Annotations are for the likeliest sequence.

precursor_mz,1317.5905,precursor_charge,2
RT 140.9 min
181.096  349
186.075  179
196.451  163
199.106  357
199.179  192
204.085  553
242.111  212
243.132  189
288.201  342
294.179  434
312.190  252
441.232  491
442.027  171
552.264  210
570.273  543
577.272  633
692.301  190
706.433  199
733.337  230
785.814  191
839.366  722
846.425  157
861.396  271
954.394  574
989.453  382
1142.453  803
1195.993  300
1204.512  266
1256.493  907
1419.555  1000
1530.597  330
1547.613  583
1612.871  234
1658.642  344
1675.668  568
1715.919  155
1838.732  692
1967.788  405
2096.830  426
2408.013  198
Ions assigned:
mz,ion
1419.555,y11
1256.493,y10
1142.453,y9
839.366,y6
1838.732,y14
577.272,y4
1547.613,y12
954.394,y7
1675.668,y13
570.273,internal PTLEE
441.232,internal PTLE
294.179,internal IPT-H2O
2096.830,y16
1967.788,y15
199.106,internal PT
181.096,internal PT-H2O
1658.642,y13-NH3
288.201,y2
1530.597,y12-NH3
1195.993,y19-NH3++
1204.512,y19++
312.190,internal IPT
733.337,internal PTLEEY
2408.013,y19
199.179,a2
692.301,y5
243.132,internal LE
Ranking:
1. IIPTLEEYQQYNGMDFDC(+57.02)ELR (prob. 99%)
Monoisotopic mass: 2633.1778 Da; Precursor mass error: -4.3 ppm; Backbone bonds with an ion: 14 of 20; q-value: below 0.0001; Protein match: Heterogeneous nuclear ribonucleoprotein K (HNRNPK, A0A671V346); Stretches of unproven order: P3-L5, G13-M14, C18-E19, L20-R21

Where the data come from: The sample is from Sparus aurata. Experimental condition: material: skin mucus; treatment: hypoxia. The enzyme used for digestion was trypsin. The mass spectrometer used for acquisition was Q Exactive.